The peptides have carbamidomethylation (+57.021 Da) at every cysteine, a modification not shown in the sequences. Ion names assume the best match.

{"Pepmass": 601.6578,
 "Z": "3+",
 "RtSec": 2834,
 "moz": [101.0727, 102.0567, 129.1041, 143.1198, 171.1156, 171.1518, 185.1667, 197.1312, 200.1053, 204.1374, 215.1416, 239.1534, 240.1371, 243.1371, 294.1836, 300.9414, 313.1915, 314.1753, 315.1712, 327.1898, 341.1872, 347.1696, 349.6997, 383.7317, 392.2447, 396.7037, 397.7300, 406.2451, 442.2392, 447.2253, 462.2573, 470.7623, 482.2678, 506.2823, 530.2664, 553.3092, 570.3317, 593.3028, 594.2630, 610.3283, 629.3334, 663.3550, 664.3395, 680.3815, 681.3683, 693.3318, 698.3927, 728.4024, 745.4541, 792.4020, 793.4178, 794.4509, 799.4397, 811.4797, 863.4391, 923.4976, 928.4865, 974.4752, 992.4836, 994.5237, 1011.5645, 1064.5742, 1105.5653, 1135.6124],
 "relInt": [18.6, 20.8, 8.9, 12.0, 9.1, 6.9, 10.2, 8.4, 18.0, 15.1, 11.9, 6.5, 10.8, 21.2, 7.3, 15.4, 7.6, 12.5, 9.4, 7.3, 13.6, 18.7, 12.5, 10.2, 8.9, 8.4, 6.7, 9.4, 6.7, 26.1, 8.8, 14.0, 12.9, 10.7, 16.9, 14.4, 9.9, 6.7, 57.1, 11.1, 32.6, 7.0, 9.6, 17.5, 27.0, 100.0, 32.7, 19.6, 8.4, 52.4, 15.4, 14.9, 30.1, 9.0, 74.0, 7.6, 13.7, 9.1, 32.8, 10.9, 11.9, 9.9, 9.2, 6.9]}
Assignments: {"204.1374": "y2", "447.2253": "y4", "594.2630": "y5", "693.3318": "y6", "347.1696": "y6²⁺", "792.4020": "y7", "396.7037": "y7²⁺", "863.4391": "y8", "992.4836": "y9", "1105.5653": "y10", "570.3317": "b5", "698.3927": "b6", "349.6997": "b6²⁺", "811.4797": "b7", "406.2451": "b7²⁺", "470.7623": "b8²⁺", "1011.5645": "b9", "506.2823": "b9²⁺", "129.1041": "y1-H2O", "315.1712": "y3-H2O", "530.2664": "y5-CH4SO", "629.3334": "y6-CH4SO", "728.4024": "y7-CH4SO", "799.4397": "y8-CH4SO", "928.4865": "y9-CH4SO", "974.4752": "y9-H2O", "239.1534": "b2-H2O", "240.1371": "b2-NH3", "482.2678": "b4-NH3", "553.3092": "b5-NH3", "680.3815": "b6-H2O", "681.3683": "b6-NH3", "341.1872": "b6-NH3²⁺", "794.4509": "b7-NH3", "397.7300": "b7-NH3²⁺", "923.4976": "b8-NH3", "994.5237": "b9-NH3", "101.0727": "a1", "143.1198": "internal AV-CO", "171.1156": "internal AV", "200.1053": "internal AQ", "215.1416": "internal EI-CO", "243.1371": "internal EI", "313.1915": "internal IAQ", "314.1753": "internal EIA", "102.0567": "E immonium"}
Likeliest peptide: QKEIAQLEAVVM[+15.9949]NEGK
Estimated confidence: almost certain
Mods: oxidation on M12; Error: +15.1 ppm; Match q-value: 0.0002; Precursor neutral mass: 1801.952 Da; Order taken from the database: Q1-A5, N13-E14, G15-K16

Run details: Experimental condition: material: bacterial cells; medium: meat simulation medium; time: exponential growth phase. Peptides were produced with trypsin as the protease. Setup: Q Exactive HF-X, HCD.